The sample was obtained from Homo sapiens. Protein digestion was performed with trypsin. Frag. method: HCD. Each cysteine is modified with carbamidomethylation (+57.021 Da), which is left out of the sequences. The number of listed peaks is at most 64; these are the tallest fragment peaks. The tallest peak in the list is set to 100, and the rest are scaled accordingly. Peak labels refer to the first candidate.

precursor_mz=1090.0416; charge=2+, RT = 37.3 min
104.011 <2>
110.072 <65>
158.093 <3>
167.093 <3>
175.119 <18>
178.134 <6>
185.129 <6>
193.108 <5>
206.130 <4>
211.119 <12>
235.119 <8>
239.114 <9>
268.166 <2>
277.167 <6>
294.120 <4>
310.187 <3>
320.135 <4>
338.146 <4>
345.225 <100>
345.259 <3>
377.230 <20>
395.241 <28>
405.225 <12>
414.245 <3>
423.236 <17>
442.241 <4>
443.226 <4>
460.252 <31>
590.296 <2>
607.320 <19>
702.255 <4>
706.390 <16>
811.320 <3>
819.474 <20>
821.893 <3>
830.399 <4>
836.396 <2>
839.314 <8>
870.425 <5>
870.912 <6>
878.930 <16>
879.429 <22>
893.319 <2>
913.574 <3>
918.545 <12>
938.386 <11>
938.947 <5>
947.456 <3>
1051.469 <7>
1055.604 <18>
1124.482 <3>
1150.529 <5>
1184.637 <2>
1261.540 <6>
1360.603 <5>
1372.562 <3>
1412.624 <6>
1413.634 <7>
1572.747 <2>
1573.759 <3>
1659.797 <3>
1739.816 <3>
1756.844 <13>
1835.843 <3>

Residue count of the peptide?
Residues: 19.

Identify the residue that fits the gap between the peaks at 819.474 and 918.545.
Measured gap 99.071 versus residue mass 99.068: a match to valine (V).

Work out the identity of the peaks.
345.225 y3
110.072 immonium H
460.252 y4
395.241 a4
879.429 y15²⁺ M+1
819.474 y7
607.320 b6
175.119 y1
1055.604 y9
423.236 b4
878.930 y15²⁺
706.390 y6
1756.844 y15
211.119 int TH-CO
405.225 b4-H2O
918.545 y8
239.114 int TH
235.119 int HP
1261.540 b11
185.129 b2
938.947 y16-NH3²⁺
1360.603 b12
442.241 y4-H2O
443.226 y4-NH3
830.399 y14²⁺
702.255 int PSCNNE
158.093 y1-NH3
1124.482 b10
947.456 y16²⁺
821.893 y14-NH3²⁺
1659.797 y14
1739.816 y15-NH3
590.296 y5-NH3
268.166 b3-H2O
1184.637 y10

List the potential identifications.
LATHPSCNNEHVIVFN(+0.98)GIR (0.99)

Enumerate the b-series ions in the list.
b2, b4, b6, b10, b11 and b12.

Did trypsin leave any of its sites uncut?
Zero missed sites.

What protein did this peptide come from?
Cubilin (CUBN, O60494), residues 2499 to 2517.

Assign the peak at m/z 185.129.
The ion b2 accounts for m/z 185.129: the first 2 residues (LA), charge 1+.